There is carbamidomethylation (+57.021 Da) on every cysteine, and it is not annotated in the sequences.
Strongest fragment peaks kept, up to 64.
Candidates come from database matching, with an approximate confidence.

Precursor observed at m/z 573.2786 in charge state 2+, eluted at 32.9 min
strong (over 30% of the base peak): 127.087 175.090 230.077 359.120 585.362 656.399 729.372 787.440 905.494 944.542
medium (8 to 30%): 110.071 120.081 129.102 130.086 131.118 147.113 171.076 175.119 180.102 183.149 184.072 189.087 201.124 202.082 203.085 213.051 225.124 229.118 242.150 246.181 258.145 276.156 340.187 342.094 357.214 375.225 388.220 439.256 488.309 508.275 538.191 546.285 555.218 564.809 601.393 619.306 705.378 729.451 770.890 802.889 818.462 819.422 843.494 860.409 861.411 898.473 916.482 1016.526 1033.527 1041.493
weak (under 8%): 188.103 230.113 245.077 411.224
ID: NDEMAPIEVK [0.99]
Chemical formula: C48H80N12O18S | Monoisotopic mass: 1144.5434 Da | Matched intensity: 36% | Bond coverage: 8 of 9 | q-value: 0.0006 | Protein: 3-ketoacyl-CoA thiolase, mitochondrial (ACAA2, P42765) | Protein's organism: Homo sapiens | Neutral mass: 1144.543 Da
Fragment matches: 147.113 is y(1), 246.181 is y(2), 375.225 is y(3), 488.309 is y(4), 585.362 is y(5), 656.399 is y(6), 787.440 is y(7), 916.482 is y(8), 230.077 is b(2), 359.120 is b(3), 129.102 is y(1)-H2O, 130.086 is y(1)-NH3, 357.214 is y(3)-H2O, 898.473 is y(8)-H2O, 213.051 is b(2)-NH3, 342.094 is b(3)-NH3, 202.082 is a(2), 340.187 is PIE internal, 411.224 is APIE internal, 439.256 is PIEV internal

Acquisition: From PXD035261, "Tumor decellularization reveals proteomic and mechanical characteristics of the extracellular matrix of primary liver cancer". The sample is from Homo sapiens. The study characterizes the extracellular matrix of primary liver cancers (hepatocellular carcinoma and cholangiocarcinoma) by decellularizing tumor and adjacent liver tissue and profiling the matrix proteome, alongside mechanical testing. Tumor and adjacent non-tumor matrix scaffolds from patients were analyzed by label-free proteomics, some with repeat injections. Proteolysis: trypsin. Instrument used: Orbitrap Fusion Lumos. Fragmentation used: HCD.